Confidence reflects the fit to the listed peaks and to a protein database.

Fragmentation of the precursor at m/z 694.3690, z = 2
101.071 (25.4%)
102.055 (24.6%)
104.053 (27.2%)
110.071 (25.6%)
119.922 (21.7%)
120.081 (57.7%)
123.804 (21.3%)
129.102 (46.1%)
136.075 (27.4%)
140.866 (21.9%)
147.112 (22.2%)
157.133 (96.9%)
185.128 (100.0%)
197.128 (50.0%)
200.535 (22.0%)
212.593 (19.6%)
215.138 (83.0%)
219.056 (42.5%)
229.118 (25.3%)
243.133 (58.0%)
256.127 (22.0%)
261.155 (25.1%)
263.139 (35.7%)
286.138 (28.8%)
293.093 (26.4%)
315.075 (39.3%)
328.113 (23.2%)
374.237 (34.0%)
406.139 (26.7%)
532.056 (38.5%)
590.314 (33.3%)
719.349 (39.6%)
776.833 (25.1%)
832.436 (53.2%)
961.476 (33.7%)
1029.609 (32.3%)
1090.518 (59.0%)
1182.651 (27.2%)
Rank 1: ALLEELESELNK 99%
PTMs: none
Calculated mass: 1386.7242 Da
Bonds covered: 9 of 11
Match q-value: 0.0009
Protein: Uncharacterized protein LOC116308018 (LOC116308018, A0A6P8J2L3)
Location: 394-405
Order taken from the database: A1-L2, S8-E9
Assignments: 185.13 (b2) | 157.13 (a2) | 1090.52 (y9) | 832.44 (y7) | 129.10 (y1-H2O) | 719.35 (y6) | 374.24 (y3) | 961.48 (y8) | 590.31 (y5) | 261.16 (y2) | 102.06 (immonium E) | 147.11 (y1)

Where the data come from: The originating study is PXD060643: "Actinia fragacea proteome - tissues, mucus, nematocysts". Biological source: Actinia fragacea. The sample was digested using trypsin. Analysis was carried out on Q Exactive HF.